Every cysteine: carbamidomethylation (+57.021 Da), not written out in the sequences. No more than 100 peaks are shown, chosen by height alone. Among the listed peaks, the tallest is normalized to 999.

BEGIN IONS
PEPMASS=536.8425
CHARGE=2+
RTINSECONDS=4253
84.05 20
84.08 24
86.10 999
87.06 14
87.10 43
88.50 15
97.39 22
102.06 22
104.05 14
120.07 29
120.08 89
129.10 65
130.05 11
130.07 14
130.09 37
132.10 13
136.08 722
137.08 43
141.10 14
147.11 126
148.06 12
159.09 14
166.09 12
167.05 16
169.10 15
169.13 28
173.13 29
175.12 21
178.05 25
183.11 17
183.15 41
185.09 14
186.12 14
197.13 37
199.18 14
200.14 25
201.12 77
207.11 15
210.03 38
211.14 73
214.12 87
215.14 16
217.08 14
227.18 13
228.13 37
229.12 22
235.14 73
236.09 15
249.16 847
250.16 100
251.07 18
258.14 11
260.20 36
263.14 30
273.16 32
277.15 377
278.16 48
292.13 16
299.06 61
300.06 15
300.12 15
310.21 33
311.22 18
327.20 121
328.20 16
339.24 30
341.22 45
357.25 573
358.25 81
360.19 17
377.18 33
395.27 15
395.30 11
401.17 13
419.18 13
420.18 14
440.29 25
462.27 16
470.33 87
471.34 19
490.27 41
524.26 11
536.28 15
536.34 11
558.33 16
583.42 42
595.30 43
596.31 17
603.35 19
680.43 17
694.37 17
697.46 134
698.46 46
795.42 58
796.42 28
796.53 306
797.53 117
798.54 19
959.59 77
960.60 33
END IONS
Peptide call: IYVNLLPLK
Confidence in the match: 99%
Modified residues: none | Precursor error: +1.1 ppm | Cleavages seen: 8 of 8 | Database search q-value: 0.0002 | Protein match: Uncharacterized protein (PLOB_00015149, A0ABN8RA33) | Location: 46-54 | Measured neutral mass: 1071.670 Da | Stretches of unproven order: none
Fragment matches:
84.08  K-17 immonium
86.10  L/I immonium
87.06  N immonium
87.10  L/I immonium 13C
129.10  y1-18
130.09  y1-17
136.08  Y immonium
137.08  Y immonium 13C
147.11  y1
183.15  internal LP-28
186.12  internal VN-28
199.18  internal LL-28
200.14  internal NL-28
211.14  internal LP
214.12  internal VN
227.18  internal LL
228.13  internal NL
235.14  internal YV-28
249.16  a2
250.16  a2 13C
260.20  y2
263.14  internal YV
277.15  b2
278.16  b2 13C
327.20  internal VNL
328.20  internal VNL 13C
339.24  y3-18
341.22  internal NLL
357.25  y3
358.25  y3 13C
377.18  internal YVN
440.29  internal VNLL
462.27  a4
470.33  y4
471.34  y4 13C
490.27  b4
583.42  y5
603.35  b5
680.43  y6-17
697.46  y6
698.46  y6 13C
796.53  y7
797.53  y7 13C
798.54  y7 13C2
959.59  y8
960.60  y8 13C
Looks chimeric with: YLTVAAMFR/2 at m/z 536.29, with y1 175.12, y4 524.26, y5 595.30, y6 694.37, y7 795.42

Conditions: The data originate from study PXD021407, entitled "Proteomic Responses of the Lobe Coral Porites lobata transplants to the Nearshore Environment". The sample is from Porites lobata. Experimental condition: material: coral fragment; extract: host S9 post-mitochondrial protein fraction, tryptic digest. The proteins underwent trypsin digestion. Instrument: Q Exactive (fragmentation by HCD).